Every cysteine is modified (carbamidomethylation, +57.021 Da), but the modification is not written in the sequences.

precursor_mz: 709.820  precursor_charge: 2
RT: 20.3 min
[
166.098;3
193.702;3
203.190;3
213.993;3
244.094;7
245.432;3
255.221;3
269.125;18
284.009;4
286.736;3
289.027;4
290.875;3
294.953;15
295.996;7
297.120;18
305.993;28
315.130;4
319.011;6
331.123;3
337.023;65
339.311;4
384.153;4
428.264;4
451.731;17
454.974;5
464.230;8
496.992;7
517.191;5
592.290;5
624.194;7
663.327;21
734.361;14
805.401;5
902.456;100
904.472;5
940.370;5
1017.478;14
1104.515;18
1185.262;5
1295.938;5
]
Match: EGGASDPAAAQGMTR (99%)
Calculated mass: 1417.6256 Da | Source protein: Complexin-4 (CPLX4, Q7Z7G2) | Organism: Homo sapiens | Observed mass: 1417.625 Da
Peak identities: [(244.09, "b3"), (297.12, "b4-H2O"), (315.13, "b4"), (384.15, "b5-H2O"), (451.73, "y9²⁺"), (464.23, "y4"), (517.19, "b6"), (592.29, "y5"), (663.33, "y6"), (734.36, "y7"), (805.40, "y8"), (902.46, "y9"), (1017.48, "y10"), (1104.52, "y11")]

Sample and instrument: This one is from Homo sapiens. The spectra were recorded with HCD fragmentation.